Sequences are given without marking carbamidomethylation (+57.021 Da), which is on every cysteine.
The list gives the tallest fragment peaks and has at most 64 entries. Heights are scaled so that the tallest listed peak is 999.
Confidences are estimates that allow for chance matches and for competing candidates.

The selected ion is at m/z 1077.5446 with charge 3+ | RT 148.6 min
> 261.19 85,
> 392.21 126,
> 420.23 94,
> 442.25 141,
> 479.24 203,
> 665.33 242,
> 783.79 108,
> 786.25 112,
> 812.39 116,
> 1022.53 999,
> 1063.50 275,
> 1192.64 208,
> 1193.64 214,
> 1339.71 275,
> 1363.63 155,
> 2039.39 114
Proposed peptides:
  KLDSGDFTQAWGGISSLQFGLPLFWSSASK | fairly confident, 90%
Elemental formula: C150H220N36O44
Theoretical neutral mass: 3229.6084 Da
Error: +1.1 ppm
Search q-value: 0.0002
Source protein: allantoinase (zgc:103559, A0A671VRV0)
Location: 335-364
Protein's organism: Sparus aurata
Explained peaks: 392.21 is y4 | 479.24 is y5 | 665.33 is y6 | 812.39 is y7 | 1022.53 is y9 | 1192.64 is y11 | 1339.71 is y12 | 1063.50 is b10 | 1363.63 is b13 | 1193.64 is y11 M+1

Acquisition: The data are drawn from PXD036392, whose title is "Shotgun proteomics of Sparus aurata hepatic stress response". The sample was obtained from Sparus aurata. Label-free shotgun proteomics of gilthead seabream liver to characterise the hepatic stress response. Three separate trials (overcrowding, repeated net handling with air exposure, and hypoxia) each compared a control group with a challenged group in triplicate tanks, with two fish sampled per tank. The sample: material: liver; trial: hypoxia; time: 48 h. Protease used: trypsin. Instrument: Q Exactive.